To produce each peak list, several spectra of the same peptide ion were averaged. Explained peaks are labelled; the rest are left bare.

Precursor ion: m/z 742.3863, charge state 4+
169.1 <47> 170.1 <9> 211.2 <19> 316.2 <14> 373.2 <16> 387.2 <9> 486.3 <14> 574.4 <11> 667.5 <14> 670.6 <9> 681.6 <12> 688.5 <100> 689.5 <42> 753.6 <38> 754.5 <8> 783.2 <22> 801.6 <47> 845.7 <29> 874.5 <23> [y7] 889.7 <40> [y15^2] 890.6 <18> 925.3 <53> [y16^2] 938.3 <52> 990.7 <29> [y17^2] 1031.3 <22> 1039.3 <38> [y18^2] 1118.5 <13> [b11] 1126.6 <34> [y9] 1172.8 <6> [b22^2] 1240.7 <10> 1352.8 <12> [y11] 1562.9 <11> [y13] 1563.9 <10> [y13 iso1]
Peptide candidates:
1) IGLPAFGFSPMANTPILLHDHNEFLSK (confidence 90%)
Modified residues: none; Intensity explained: 32%

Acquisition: Sample organism: Zea mays. Fragmentation technique: HCD. Expect fragment mass errors of up to 0.5 m/z.